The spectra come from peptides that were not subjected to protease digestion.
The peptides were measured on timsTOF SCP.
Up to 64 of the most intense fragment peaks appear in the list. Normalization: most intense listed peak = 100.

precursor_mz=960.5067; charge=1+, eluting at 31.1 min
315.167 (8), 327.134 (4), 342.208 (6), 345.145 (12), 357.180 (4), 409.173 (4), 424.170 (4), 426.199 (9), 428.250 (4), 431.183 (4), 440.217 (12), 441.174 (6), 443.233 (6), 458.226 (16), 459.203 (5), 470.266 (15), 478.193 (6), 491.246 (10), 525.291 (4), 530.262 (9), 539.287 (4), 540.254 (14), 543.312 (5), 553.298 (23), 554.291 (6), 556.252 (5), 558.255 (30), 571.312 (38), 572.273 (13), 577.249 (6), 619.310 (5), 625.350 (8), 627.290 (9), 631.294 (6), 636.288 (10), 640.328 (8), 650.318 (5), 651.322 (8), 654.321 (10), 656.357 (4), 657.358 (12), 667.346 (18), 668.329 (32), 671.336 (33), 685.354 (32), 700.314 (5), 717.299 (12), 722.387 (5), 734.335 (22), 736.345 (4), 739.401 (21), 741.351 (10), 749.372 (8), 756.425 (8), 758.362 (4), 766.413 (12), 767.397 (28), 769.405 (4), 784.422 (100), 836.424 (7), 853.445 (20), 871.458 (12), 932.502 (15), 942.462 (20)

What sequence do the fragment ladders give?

A precursor at m/z 960.5067 with charge 1+ means a neutral mass of 959.499 Da.

In the y series, reading runs from the C-terminus and begins at water plus a proton (19.018):
y? 491.246: +472.228 = unidentified residues
y? 619.310: +128.064 = Q
y? 734.335: +115.025 = D
MH+ minus the last y ion: 226.17 = possibly L/I + L/I

b ladder, starting at 1.007 for a proton, read from the N-terminus:
b? 342.208: +341.201 = unidentified residues
b? 470.266: +128.058 = Q
b? 571.312: +101.046 = T
b? 685.354: +114.042 = N
b? 784.422: +99.068 = V
b? 871.458: +87.036 = S
How far from the last b ion to MH+ minus water? 71.04 = A

Sequence with mass gaps: {226.17}DQTNVSA.

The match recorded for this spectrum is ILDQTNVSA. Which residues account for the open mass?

IL weighs 226.168, for the gap of 226.17.
Peptide mass: 959.492 Da (calculated).

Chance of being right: 0.99
Ion assignments: 491.246 [y5+], 619.310 [y6+], 734.335 [y7+], 342.208 [b3+], 470.266 [b4+], 571.312 [b5+], 685.354 [b6+], 784.422 [b7+], 871.458 [b8+], 717.299 [y7-NH3+], 553.298 [b5-H2O+], 554.291 [b5-NH3+], 667.346 [b6-H2O+], 668.329 [b6-NH3+], 766.413 [b7-H2O+], 767.397 [b7-NH3+], 853.445 [b8-H2O+], 543.312 [a5+], 657.358 [a6+], 756.425 [a7+], 315.167 [internal TNV], 327.134 [internal DQT-H2O], 345.145 [internal DQT], 357.180 [internal LDQ], 443.233 [internal QTNV], 458.226 [internal LDQT]